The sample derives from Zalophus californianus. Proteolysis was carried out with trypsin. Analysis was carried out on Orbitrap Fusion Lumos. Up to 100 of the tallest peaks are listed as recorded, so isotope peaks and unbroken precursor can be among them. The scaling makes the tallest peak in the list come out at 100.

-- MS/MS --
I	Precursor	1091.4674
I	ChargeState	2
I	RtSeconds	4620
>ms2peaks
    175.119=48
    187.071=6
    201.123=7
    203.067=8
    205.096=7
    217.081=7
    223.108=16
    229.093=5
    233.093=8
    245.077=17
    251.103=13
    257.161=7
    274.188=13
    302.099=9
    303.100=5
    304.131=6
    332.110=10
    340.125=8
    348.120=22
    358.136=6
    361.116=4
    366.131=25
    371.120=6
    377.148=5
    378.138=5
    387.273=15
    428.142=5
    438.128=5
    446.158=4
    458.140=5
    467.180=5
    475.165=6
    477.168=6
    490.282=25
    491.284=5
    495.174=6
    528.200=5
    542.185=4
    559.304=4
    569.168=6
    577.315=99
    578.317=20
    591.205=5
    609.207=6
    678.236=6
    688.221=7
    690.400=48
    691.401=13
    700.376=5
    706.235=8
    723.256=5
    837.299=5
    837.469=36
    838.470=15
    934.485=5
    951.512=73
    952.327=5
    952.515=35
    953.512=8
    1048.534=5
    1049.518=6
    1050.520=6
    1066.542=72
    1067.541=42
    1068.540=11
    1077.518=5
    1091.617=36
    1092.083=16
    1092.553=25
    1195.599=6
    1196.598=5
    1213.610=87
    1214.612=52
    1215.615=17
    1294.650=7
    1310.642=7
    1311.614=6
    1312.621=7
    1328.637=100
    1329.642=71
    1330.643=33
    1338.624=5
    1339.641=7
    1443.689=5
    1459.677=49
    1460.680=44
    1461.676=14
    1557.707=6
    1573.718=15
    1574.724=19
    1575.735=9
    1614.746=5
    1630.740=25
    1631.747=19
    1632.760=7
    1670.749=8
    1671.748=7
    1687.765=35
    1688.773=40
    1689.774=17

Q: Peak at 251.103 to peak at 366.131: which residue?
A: The match is aspartate (D): gap 115.028, residue mass 115.027.

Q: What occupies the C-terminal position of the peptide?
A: Arginine (R)

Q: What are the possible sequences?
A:
  YSDEGGNMDFDNFISCLVR [near certain]

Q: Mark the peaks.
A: y_1 at 175.12 | y_2 at 274.19 | y_3 at 387.27 | y_4 at 490.28 | y_5 at 577.32 | y_6 at 690.40 | y_7 at 837.47 | y_8 at 951.51 | y_9 at 1066.54 | y_10 at 1213.61 | y_11 at 1328.64 | y_12 at 1459.68 | y_13 at 1573.72 | y_14 at 1630.74 | y_15 at 1687.77 | b_2 at 251.10 | b_3 at 366.13 | b_4 at 495.17 | b_7 at 723.26 | y_2-17 at 257.16 | y_5-18 at 559.30 | y_8-17 at 934.49 | y_9-18 at 1048.53 | y_9-17 at 1049.52 | y_10-18 at 1195.60 | y_11-17 at 1311.61 | y_15-17 at 1670.75 | b_2-18 at 233.09 | b_3-18 at 348.12 | b_4-18 at 477.17 | b_6-18 at 591.21 | b_7-17 at 706.24 | a_2 at 223.11 | a_4 at 467.18 | int EG at 187.07 | int IS at 201.12 | int SD at 203.07 | int DE-28 at 217.08 | int GGN at 229.09 | int DE at 245.08 | int DEG at 302.10 | int ISC at 304.13 | int SDE at 332.11 | int EGGN at 358.14 | int FDN at 377.15 | y_4 iso1 at 491.28 | y_5 iso1 at 578.32 | y_6 iso1 at 691.40 | y_7 iso1 at 838.47 | y_8 iso1 at 952.52 | y_8 iso2 at 953.51 | y_9-17 iso1 at 1050.52 | y_9 iso1 at 1067.54 | y_9 iso2 at 1068.54 | y_10-18 iso1 at 1196.60 | y_10 iso1 at 1214.61 | y_10 iso2 at 1215.62 | y_11-17 iso1 at 1312.62 | y_11 iso1 at 1329.64 | y_11 iso2 at 1330.64 | y_12 iso1 at 1460.68 | y_12 iso2 at 1461.68 | y_13 iso1 at 1574.72 | y_13 iso2 at 1575.74 | y_14 iso1 at 1631.75 | y_14 iso2 at 1632.76 | y_15-17 iso1 at 1671.75 | y_15 iso1 at 1688.77 | y_15 iso2 at 1689.77

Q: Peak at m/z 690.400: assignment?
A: That peak, m/z 690.400, is y_6: the last 6 residues (ISCLVR), charge 1+.

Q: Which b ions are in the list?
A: b2, b3, b4 and b7.

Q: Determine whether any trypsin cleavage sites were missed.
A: It has none.